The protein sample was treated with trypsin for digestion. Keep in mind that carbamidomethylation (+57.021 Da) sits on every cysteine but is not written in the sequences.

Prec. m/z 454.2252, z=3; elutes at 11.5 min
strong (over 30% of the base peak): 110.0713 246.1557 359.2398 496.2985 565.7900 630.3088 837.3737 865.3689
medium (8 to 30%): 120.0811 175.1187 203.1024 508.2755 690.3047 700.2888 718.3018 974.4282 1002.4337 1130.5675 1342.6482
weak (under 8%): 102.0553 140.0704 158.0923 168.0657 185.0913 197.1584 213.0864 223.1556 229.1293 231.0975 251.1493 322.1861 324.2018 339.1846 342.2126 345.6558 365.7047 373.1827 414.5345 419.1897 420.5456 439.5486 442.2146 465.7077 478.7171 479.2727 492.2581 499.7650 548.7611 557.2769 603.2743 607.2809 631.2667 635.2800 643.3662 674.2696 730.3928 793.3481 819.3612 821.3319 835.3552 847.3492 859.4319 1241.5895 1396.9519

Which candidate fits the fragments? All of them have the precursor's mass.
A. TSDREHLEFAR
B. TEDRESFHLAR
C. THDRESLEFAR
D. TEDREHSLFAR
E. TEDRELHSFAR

B, peptide TEDRESFHLAR. Counting the matched b and y ions gives 3 for A, 17 for B, 3 for C, 11 for D and 11 for E.

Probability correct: 99%
Fragment matches:
Imm-E: 102.06
Imm-H: 110.07
Imm-F: 120.08
y1-NH3+: 158.09
y1+: 175.12
a2+: 203.10
b2-H2O+: 213.09
internal HL-CO: 223.16
y2-NH3+: 229.13
b2+: 231.10
y2+: 246.16
internal HL: 251.15
y5++: 322.19
y8+++: 339.18
y3-NH3+: 342.21
y3+: 359.24
y6++: 365.70
internal RES: 373.18
y4-NH3+: 479.27
y4+: 496.30
y8-NH3++: 499.77
y8++: 508.28
y9-NH3++: 557.28
y9++: 565.79
a5+: 603.27
y10++: 630.31
b5+: 631.27
y5+: 643.37
a6+: 690.30
b6-H2O+: 700.29
b6+: 718.30
y6+: 730.39
a7+: 837.37
b7-H2O+: 847.35
b7+: 865.37
a8+: 974.43
b8+: 1002.43
y9+: 1130.57
y10-H2O+: 1241.59